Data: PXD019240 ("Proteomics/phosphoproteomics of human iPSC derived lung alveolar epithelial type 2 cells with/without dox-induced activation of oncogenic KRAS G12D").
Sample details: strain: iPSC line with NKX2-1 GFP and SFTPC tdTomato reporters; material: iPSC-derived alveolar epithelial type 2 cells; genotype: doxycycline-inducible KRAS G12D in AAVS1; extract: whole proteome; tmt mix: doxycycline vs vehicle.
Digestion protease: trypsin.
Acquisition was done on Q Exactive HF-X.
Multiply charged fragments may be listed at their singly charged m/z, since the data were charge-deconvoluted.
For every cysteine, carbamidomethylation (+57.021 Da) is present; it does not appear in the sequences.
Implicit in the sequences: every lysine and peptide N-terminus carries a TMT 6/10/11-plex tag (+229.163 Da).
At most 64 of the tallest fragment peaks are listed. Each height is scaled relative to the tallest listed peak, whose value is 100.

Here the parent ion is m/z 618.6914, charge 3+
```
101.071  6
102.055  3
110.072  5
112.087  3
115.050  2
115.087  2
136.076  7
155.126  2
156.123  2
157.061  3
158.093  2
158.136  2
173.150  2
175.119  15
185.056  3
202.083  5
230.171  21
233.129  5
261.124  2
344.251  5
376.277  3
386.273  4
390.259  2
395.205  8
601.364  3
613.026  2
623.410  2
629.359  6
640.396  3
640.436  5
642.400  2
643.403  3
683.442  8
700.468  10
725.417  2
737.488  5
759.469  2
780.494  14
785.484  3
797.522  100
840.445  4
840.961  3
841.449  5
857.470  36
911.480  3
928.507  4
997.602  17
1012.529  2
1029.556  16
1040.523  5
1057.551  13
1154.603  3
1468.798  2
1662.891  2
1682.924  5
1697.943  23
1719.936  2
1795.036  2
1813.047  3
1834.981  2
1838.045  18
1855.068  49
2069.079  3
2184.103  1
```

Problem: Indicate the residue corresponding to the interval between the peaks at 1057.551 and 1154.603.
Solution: Measured gap 97.052 versus residue mass 97.053: a match to proline (P).

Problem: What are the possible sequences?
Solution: RNEIDAEPPAKR
Probability correct: 0.99

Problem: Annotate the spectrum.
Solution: 175.119 [y1], 700.468 [y4], 797.522 [y5], 997.602 [y7], 1468.798 [y11], 386.273 [b1], 629.359 [b3], 857.470 [b5], 928.507 [b6], 1057.551 [b7], 1154.603 [b8], 158.093 [y1-NH3], 683.442 [y4-NH3], 780.494 [y5-NH3], 725.417 [b4-NH3], 840.445 [b5-NH3], 911.480 [b6-NH3], 1040.523 [b7-NH3], 601.364 [a3], 1029.556 [a7], 623.410 [internal PPAK], 102.055 [Imm-E], 112.087 [Imm-R-NH3], 230.171 [tag ion]

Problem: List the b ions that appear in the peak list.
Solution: b1, b3, b5, b6, b7 and b8.

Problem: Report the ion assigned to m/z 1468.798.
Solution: mz=1468.798; ion=y11; description=the last 11 residues (NEIDAEPPAKR), charge 1+